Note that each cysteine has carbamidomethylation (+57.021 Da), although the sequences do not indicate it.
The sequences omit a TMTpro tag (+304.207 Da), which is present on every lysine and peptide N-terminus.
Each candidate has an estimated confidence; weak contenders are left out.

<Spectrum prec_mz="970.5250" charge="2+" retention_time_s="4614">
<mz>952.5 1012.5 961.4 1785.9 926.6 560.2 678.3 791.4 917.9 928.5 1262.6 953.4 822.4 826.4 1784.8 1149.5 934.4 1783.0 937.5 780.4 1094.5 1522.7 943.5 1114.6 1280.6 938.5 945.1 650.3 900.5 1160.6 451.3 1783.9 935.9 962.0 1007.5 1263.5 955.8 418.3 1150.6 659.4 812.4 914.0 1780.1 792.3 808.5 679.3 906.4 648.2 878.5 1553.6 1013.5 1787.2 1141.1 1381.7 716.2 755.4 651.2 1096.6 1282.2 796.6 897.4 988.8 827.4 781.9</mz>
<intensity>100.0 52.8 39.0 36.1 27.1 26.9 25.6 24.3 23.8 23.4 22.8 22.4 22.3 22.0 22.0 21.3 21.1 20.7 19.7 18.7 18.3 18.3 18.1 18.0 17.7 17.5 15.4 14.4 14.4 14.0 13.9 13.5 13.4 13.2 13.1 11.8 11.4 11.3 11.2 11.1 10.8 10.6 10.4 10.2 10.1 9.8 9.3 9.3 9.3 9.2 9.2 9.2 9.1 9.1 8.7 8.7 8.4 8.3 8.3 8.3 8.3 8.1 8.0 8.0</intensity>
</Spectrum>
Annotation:
418.3 b1
451.3 y1
650.3 a3
678.3 b3
679.3 b3 M+1
791.4 b4
792.3 b4 M+1
826.4 y6
827.4 y6 M+1
900.5 a5
928.5 b5
937.5 y7-H2O
961.4 p-H2O++
1012.5 y8
1013.5 y8 M+1
1096.6 b7-H2O
1114.6 b7
1149.5 y9
1150.6 y9 M+1
1262.6 y10
1263.5 y10 M+1
1522.7 y12
Matches: {"LMELHGEGSSSGK": "almost certain"}
Modifications: only the fixed ones | Calculated mass: 1939.0330 Da | Mass error: +1.3 ppm | Explained intensity: 37% | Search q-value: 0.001 | Order taken from the database: M2-E3, G6-E7, G8-G12

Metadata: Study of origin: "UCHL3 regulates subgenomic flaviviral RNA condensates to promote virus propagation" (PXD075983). Sample from Homo sapiens. Protein digestion was performed with trypsin. How were the spectra acquired? On Q Exactive HF, using CID. The fragment scans are low resolution (about ±0.5 m/z).